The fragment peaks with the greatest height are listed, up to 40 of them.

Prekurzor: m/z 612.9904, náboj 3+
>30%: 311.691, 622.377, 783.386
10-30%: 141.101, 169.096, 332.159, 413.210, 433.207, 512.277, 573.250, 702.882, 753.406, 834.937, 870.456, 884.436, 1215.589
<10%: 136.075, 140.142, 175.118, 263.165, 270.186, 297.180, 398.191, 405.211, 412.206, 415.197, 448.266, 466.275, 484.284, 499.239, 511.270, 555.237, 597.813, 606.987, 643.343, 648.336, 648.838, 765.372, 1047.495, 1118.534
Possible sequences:
1. PAYTPLPTSATDPPPRR	99%
Modified residues: none
Molecular formula: C82H129N23O25
Bond coverage: 8 of 16
Assignments:
y1: 175.12
y4²⁺: 263.17
y5: 622.38
y5²⁺: 311.69
y11²⁺: 597.81
y13²⁺: 702.88
y14²⁺: 753.41
y15²⁺: 834.94
y16²⁺: 870.46
b2: 169.10
b3: 332.16
b4: 433.21
b6: 643.34
b12: 1215.59
b4-H2O: 415.20
a2: 141.10
a4: 405.21
p-H2O³⁺: 606.99
internal PPPR: 448.27
internal PTSATD: 573.25
imm Y: 136.08

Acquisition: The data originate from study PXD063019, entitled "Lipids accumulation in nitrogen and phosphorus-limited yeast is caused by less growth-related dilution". The study covers Yarrowia lipolytica and Rhodotorula toruloides. Cryomilled cells lysed in SDS, reduced, NEM-alkylated, methanol-chloroform precipitated, UPS2 spiked, LysC/trypsin digested, medium-pH reverse-phase fractionated into 24 fractions; label-free DDA on nLC-1200 with Orbitrap Fusion Lumos, 90-min gradient. The sample: strain: IFO0880; material: cells; method: label-free data-dependent acquisition, Orbitrap Fusion Lumos. The peptides result from digestion with trypsin. Fragmentation type: HCD.